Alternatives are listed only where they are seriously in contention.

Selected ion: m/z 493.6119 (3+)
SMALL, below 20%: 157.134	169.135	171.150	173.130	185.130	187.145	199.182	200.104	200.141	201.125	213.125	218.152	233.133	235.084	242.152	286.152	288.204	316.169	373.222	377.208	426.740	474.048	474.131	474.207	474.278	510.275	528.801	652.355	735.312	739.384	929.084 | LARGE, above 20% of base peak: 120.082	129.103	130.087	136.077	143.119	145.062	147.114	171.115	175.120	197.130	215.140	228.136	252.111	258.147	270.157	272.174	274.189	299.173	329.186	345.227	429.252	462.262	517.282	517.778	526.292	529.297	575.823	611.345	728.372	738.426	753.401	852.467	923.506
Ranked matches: unassigned
Precursor neutral mass: 1477.814 Da

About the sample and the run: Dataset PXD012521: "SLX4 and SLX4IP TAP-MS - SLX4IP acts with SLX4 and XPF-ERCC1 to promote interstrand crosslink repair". The sample comes from Homo sapiens. Sample details: strain: HEK293T; material: cells; treatment: untreated; extract: tandem affinity purification (streptavidin and S-protein beads). The protease used was trypsin. These are HCD spectra acquired on Q Exactive.